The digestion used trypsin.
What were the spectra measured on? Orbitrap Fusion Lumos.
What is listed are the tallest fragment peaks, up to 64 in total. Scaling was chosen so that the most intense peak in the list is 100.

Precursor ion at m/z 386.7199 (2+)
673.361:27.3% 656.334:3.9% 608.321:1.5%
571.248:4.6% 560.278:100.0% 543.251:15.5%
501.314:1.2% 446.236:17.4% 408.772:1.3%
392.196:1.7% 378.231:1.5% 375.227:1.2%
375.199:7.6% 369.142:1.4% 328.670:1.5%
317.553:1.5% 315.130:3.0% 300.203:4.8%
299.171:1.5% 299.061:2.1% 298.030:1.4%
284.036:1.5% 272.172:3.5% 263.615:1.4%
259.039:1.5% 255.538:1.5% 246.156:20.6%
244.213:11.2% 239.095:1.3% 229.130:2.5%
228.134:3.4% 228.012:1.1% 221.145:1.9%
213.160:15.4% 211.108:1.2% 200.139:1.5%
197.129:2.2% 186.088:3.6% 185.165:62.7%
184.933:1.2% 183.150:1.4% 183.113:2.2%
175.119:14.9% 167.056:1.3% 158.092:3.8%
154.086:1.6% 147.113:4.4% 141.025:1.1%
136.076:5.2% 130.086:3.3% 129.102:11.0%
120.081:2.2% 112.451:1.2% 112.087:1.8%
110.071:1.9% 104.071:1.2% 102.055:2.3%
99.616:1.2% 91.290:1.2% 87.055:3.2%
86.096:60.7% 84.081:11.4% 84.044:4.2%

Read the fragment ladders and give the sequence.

Converting the precursor at m/z 386.7199 (2+) to neutral mass gives 771.425 Da.

Beginning at water plus a proton (19.018), read the y ions from the C-terminus:
y1 175.119: +156.101 = R
y2 246.156: +71.037 = A
y3 375.199: +129.043 = E
y4 446.236: +71.037 = A
y5 560.278: +114.042 = N
y6 673.361: +113.083 = L/I
Step from the last y ion to MH+: 99.07 = V

Match = VLNAEAR, mass (calc.) = 771.424 Da. These steps cannot tell L from I.

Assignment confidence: high
Explained peaks: 84.044 = immonium E-18, 86.096 = immonium L/I, 87.055 = immonium N, 102.055 = immonium E, 112.087 = immonium R-17, 158.092 = y_1-17, 175.119 = y_1, 185.165 = a_2, 186.088 = internal NA, 200.139 = internal LN-28, 213.160 = b_2, 228.134 = internal LN, 229.130 = y_2-17, 246.156 = y_2, 299.171 = internal LNA, 315.130 = internal NAE, 328.670 = y_6-17(2+), 375.199 = y_3, 446.236 = y_4, 543.251 = y_5-17, 560.278 = y_5, 656.334 = y_6-17, 673.361 = y_6